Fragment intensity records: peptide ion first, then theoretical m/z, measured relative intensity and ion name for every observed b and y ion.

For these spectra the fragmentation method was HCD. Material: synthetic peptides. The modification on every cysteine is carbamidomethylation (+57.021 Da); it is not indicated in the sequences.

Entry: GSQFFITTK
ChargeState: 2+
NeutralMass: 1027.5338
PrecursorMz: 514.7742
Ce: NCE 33
moz: [145.061, 147.113, 248.160, 273.119, 305.184, 349.208, 420.188, 462.292, 567.256, 609.361, 756.429, 884.488]
intensity: [250, 300, 370, 110, 60, 1000, 60, 470, 20, 700, 850, 110]
ion: ["b2", "y1", "y2", "b3", "y5²⁺", "y3", "b4", "y4", "b5", "y5", "y6", "y7"]

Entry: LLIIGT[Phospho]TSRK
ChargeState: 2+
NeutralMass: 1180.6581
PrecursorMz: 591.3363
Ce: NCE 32
moz: [147.113, 227.175, 340.259, 365.168, 390.246, 421.710, 478.252, 491.294, 534.794, 672.308, 729.329, 842.413, 955.497]
intensity: [80, 1000, 340, 20, 40, 170, 250, 120, 120, 20, 320, 420, 290]
ion: ["y1", "b2", "b3", "y6²⁺", "y3", "y7²⁺", "y8²⁺", "y4", "y9²⁺", "y5", "y6", "y7", "y8"]

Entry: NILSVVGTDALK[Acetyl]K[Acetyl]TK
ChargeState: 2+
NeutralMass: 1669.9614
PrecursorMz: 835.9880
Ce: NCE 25
moz: [147.113, 228.134, 248.160, 341.218, 418.266, 428.250, 527.319, 572.832, 588.372, 622.366, 626.387, 665.882, 683.409, 701.456, 722.424, 772.493, 784.456, 887.520, 899.483, 970.520, 988.567, 1045.589, 1083.604, 1144.657, 1243.726, 1253.710, 1330.758, 1423.816, 1443.842, 1524.863]
intensity: [40, 340, 70, 300, 150, 140, 110, 30, 130, 20, 180, 20, 20, 70, 140, 80, 20, 140, 20, 40, 210, 1000, 30, 800, 170, 20, 390, 20, 140, 10]
ion: ["y1", "b2", "y2", "b3", "y3", "b4", "b5", "y10²⁺", "y4", "y11²⁺", "b6", "y12²⁺", "b7", "y5", "y13²⁺", "y6", "b8", "y7", "b9", "b10", "y8", "y9", "b11", "y10", "y11", "b12", "y12", "b13", "y13", "b14"]

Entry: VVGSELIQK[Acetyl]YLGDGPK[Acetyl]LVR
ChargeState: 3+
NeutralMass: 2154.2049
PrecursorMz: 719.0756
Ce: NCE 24
moz: [175.119, 199.144, 274.187, 327.719, 356.229, 387.271, 442.253, 472.240, 498.790, 580.327, 585.324, 654.430, 665.374, 698.408, 711.451, 729.409, 826.478, 842.493, 883.500, 979.041, 996.584, 1159.636, 1329.741, 1457.811]
intensity: [100, 130, 100, 80, 140, 60, 20, 20, 480, 80, 80, 160, 70, 130, 330, 70, 260, 20, 1000, 50, 660, 330, 20, 20]
ion: ["y1", "b2", "y2", "y5²⁺", "y6²⁺", "y3", "y8²⁺", "b5", "b9²⁺", "y10²⁺", "b6", "y5", "b12²⁺", "b7", "y6", "y12²⁺", "y7", "y14²⁺", "y8", "y17²⁺", "y9", "b10", "b12", "y12"]

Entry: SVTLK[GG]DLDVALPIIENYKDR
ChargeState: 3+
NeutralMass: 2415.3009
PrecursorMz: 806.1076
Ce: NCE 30
moz: [175.119, 187.108, 288.155, 290.146, 401.239, 412.698, 418.241, 469.241, 493.761, 525.783, 543.295, 574.309, 578.814, 581.304, 630.851, 635.356, 643.377, 666.370, 695.347, 715.904, 758.404, 773.417, 824.390, 829.959, 871.488, 887.473, 937.474, 986.515, 1000.041, 1008.542, 1050.558, 1065.084, 1085.584, 1115.608, 1147.611, 1156.621, 1260.695, 1269.705, 1331.732]
intensity: [70, 140, 150, 30, 20, 10, 20, 80, 30, 30, 30, 890, 30, 30, 110, 10, 70, 40, 120, 40, 30, 50, 200, 50, 50, 150, 250, 100, 10, 220, 120, 70, 40, 100, 1000, 160, 70, 80, 50]
ion: ["y1", "b2", "b3", "y2", "b4", "y6²⁺", "y3", "y7²⁺", "b8²⁺", "y8²⁺", "b9²⁺", "y9²⁺", "b10²⁺", "y4", "y10²⁺", "b11²⁺", "b5", "y11²⁺", "y5", "y12²⁺", "b6", "y13²⁺", "y6", "y14²⁺", "b7", "y15²⁺", "y7", "b8", "b17²⁺", "y16²⁺", "y8", "y17²⁺", "b9", "y18²⁺", "y9", "b10", "y10", "b11", "y11"]

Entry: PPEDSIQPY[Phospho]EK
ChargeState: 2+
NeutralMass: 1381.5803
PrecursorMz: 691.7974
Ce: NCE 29
moz: [147.113, 195.113, 276.155, 324.155, 439.182, 519.185, 526.214, 616.238, 639.298, 643.271, 744.296, 767.357, 857.380, 864.410, 944.412, 1059.439, 1107.439, 1188.482, 1236.482, 1285.535]
intensity: [90, 30, 60, 60, 180, 50, 60, 1000, 120, 460, 30, 550, 40, 20, 120, 100, 50, 60, 70, 160]
ion: ["y1", "b2", "y2", "b3", "b4", "y3", "b5", "y4", "b6", "y10²⁺", "y5", "b7", "y6", "b8", "y7", "y8", "b9", "y9", "b10", "y10"]

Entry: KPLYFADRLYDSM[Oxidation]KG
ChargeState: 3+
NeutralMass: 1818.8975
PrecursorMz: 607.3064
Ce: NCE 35
moz: [204.134, 226.155, 339.239, 351.170, 438.202, 493.242, 502.302, 553.229, 634.345, 659.808, 691.859, 716.292, 735.375, 741.340, 797.882, 808.893, 846.409, 985.477, 1171.541, 1318.610]
intensity: [1000, 321, 179, 107, 321, 36, 143, 71, 36, 143, 250, 71, 250, 321, 179, 71, 357, 36, 71, 36]
ion: ["y2", "b2", "b3", "y3", "y4", "y8²⁺", "b4", "y5", "b10²⁺", "y11²⁺", "b11²⁺", "y6", "b12²⁺", "y12²⁺", "y13²⁺", "b13²⁺", "y14²⁺", "y8", "y10", "y11"]

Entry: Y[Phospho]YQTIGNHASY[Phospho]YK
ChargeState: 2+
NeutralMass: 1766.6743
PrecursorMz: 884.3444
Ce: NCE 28
moz: [147.113, 310.176, 407.100, 535.159, 553.206, 617.269, 636.207, 640.238, 711.275, 848.334, 962.377, 1019.398, 1233.530]
intensity: [90, 70, 120, 120, 70, 100, 270, 90, 110, 120, 90, 1000, 450]
ion: ["y1", "y2", "b2", "b3", "y3", "y10²⁺", "b4", "y4", "y5", "y6", "y7", "y8", "y10"]